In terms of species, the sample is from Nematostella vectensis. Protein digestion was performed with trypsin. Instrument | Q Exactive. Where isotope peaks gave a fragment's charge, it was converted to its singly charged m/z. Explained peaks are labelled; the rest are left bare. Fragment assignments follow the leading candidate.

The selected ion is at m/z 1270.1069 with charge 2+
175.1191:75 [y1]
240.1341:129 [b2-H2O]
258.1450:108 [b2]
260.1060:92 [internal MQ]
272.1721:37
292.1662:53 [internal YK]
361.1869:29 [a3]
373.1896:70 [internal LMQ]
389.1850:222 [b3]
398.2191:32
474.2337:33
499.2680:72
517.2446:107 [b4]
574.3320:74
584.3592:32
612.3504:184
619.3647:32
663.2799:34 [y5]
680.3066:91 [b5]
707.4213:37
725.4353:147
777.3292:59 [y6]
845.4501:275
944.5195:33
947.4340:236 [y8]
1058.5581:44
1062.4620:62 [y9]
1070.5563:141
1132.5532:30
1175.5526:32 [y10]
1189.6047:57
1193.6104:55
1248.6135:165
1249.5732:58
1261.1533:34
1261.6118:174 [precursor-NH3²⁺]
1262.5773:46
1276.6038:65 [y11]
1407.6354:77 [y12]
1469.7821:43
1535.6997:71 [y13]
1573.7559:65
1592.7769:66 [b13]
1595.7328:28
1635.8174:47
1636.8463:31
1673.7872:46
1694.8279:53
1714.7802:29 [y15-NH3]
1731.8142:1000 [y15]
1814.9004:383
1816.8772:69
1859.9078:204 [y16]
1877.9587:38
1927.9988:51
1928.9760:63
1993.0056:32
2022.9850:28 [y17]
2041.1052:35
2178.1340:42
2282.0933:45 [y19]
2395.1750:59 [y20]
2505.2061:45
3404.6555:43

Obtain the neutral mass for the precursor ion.
2538.199 Da, found by subtracting 1.00728 from the m/z and multiplying the difference by 2.

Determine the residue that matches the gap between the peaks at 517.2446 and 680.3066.
Gap: 163.0620 | Match: tyrosine (Y) | Residue mass: 163.0633

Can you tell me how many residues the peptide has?
Number of residues: 21.

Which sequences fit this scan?
  [+43.0058]-TLMQYKPVQMTIDAVNC[+57.0215]AQER, 0.90

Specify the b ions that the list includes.
b2, b3, b4, b5 and b13.

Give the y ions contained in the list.
y1, y5, y6, y8, y9, y10, y11, y12, y13, y15, y16, y17, y19 and y20.